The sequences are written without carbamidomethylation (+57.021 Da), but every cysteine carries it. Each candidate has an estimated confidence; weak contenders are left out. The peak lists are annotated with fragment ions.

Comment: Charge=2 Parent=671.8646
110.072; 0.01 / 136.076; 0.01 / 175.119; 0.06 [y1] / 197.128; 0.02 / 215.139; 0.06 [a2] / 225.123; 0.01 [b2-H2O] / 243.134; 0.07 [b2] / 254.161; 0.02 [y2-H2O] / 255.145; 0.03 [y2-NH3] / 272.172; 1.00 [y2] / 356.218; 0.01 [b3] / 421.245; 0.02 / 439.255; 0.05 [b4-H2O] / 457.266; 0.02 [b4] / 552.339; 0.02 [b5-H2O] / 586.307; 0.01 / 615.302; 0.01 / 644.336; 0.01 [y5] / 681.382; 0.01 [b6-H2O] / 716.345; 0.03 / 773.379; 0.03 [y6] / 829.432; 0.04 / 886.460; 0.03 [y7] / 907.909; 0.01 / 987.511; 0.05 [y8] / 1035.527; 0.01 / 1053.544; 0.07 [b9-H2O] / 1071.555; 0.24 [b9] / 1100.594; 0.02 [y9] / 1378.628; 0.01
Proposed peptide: ELLTLEEKDPR (secure)
Molecular formula: C58H99N15O21
Calculated mass: 1341.7140 Da
Mass error: +0.5 ppm
Share of listed intensity explained: 91%
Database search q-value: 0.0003
Protein: Small ribosomal subunit protein uS4 (NEMVEDRAFT_v1g237468, A7SS49)
Protein's organism: Nematostella vectensis
Neutral mass: 1341.715 Da
Order taken from the database: E1-L2, E7-D9

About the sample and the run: The sample was prepared from Nematostella vectensis. Protease: trypsin. Source instrument: Q Exactive. Where isotope peaks gave a fragment's charge, it was converted to its singly charged m/z.